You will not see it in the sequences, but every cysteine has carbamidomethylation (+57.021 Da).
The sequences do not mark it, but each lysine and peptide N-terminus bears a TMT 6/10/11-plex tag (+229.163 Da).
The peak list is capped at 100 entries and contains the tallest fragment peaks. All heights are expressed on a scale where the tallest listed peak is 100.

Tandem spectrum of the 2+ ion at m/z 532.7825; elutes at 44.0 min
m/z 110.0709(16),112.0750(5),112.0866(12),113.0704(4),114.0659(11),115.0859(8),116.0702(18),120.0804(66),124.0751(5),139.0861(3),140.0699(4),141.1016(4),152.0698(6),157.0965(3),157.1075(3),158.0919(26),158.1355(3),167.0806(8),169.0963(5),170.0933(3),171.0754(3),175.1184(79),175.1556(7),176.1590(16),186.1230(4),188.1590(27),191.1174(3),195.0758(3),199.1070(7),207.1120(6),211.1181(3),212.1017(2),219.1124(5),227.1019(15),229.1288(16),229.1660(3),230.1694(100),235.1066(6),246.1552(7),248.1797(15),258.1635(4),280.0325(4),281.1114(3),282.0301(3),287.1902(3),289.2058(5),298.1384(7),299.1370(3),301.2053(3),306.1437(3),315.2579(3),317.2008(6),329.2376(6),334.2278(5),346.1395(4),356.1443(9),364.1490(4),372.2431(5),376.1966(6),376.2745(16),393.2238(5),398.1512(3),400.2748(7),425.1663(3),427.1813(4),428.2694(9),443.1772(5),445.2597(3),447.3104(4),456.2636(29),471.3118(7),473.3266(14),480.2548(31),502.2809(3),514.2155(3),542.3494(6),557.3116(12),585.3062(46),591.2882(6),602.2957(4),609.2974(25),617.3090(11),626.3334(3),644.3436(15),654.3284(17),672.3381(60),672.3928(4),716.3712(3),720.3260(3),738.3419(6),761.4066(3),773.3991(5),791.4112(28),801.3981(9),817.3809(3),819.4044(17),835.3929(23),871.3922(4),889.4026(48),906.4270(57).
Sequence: PEESFAR (confidence 99%)
Source protein: Reticulophagy regulator 3 (RETREG3, Q86VR2)
Species: Homo sapiens
Precursor neutral mass: 1063.550 Da
Ions assigned: y(1) = 175.1184, y(2) = 246.1552, y(3) = 393.2238, y(4) = 480.2548, y(5) = 609.2974, y(6) = 738.3419, b(2) = 456.2636, b(3) = 585.3062, b(4) = 672.3381, b(5) = 819.4044, y(1)-H2O = 157.1075, y(1)-NH3 = 158.0919, y(2)-NH3 = 229.1288, y(3)-NH3 = 376.1966, y(5)-H2O = 591.2882, y(6)-H2O = 720.3260, b(4)-H2O = 654.3284, b(5)-H2O = 801.3981, a(2) = 428.2694, a(3) = 557.3116, a(4) = 644.3436, a(5) = 791.4112, int(FA-CO) = 191.1174, int(SF-CO) = 207.1120, int(FA) = 219.1124, int(SF) = 235.1066, int(SFA) = 306.1437, int(ESF-H2O) = 346.1395, int(ESF) = 364.1490, Imm-R-NH3 = 112.0866, Imm-F = 120.0804, whole tag = 230.1694

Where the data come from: Material from Homo sapiens was analysed. The sample: strain: KKU-213; material: biliary tract cancer cells; extract: IMAC phosphopeptide enrichment. Proteolytic enzyme: trypsin. Instrument for these spectra: Q Exactive.